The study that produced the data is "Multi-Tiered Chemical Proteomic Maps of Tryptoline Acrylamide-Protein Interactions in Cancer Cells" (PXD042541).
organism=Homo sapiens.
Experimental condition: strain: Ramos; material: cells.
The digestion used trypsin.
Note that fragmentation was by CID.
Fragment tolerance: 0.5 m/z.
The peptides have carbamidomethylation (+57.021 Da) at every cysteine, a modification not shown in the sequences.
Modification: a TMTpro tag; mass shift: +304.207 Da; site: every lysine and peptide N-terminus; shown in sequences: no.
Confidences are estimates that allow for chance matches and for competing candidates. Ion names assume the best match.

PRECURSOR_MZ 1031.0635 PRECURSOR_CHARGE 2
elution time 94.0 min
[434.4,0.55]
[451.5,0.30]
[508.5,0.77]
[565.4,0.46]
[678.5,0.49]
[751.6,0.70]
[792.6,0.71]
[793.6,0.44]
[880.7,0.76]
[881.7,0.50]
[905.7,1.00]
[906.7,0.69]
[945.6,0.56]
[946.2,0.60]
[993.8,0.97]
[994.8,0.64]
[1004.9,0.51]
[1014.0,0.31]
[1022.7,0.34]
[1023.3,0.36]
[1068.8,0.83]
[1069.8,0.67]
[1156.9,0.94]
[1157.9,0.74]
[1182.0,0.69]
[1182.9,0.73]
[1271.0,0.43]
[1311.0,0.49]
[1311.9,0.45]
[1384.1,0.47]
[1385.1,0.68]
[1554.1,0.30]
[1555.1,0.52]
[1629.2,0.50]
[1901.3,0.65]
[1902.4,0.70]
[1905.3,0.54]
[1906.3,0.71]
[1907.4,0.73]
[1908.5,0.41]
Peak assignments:
- y1, 451.5
- y2, 508.5
- y4, 751.6
- y5, 880.7
- y6, 993.8
- y7, 1156.9
- y9, 1384.1
- b1, 434.4
- b2, 565.4
- b3, 678.5
- b4, 792.6
- b5, 905.7
- b6, 1068.8
- b7, 1182.0
- b8, 1311.0
- b10, 1554.1
- b4 isotope, 793.6
- y5 isotope, 881.7
- b5 isotope, 906.7
- y6 isotope, 994.8
- b6 isotope, 1069.8
- y7 isotope, 1157.9
- b8 isotope, 1311.9
First choice: EMLNLYIENEGK [99%]
Modifications: only the fixed ones
Elemental formula: C79[13C]14H151N17[15N]4O28S
Intensity explained: 61%
Bond coverage: 10 of 11
Protein: Heat shock 70 kDa protein 4 (HSPA4, P34932)
Organism: Homo sapiens
Order taken from the database: N9-E10